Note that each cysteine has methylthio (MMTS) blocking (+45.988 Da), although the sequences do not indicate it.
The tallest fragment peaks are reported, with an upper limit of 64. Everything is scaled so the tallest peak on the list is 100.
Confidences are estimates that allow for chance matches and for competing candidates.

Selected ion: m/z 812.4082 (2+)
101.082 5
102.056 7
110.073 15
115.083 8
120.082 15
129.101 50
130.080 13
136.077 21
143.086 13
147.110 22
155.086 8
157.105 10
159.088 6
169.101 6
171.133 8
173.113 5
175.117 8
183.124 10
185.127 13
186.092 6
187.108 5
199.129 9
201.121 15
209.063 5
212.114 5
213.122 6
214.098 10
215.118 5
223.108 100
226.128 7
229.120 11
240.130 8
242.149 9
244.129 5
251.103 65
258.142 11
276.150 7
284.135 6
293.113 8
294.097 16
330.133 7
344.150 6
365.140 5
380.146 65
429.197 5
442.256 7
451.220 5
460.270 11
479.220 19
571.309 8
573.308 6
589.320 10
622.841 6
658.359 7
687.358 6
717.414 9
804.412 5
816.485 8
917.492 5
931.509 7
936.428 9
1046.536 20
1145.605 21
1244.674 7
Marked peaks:
589.320: y5
717.414: y6
816.485: y7
931.509: y8
1046.536: y9
1145.605: y10
573.308: y10²⁺
1244.674: y11
622.841: y11²⁺
687.358: y12²⁺
251.103: b2
380.146: b3
479.220: b4
129.101: y1-H2O
258.142: y2-H2O
571.309: y5-H2O
223.108: a2
451.220: a4
185.127: int AL
229.120: int EV
293.113: int YE
429.197: int VVDD
102.056: immonium E
136.077: immonium Y
ID: SYEVVDDVKEALEK
Conf.: very strong
Alternatives: n/a
Mods: none; Chemical formula: C71H114N16O27; Intensity explained: 59%; Cleavages seen: 8 of 13; Residues the ladder does not order: S1-Y2, E10-K14

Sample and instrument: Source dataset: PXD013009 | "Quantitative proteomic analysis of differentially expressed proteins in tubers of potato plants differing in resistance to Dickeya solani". The origin of the sample is Solanum tuberosum. Protease: trypsin. Note that the instrument was Q Exactive.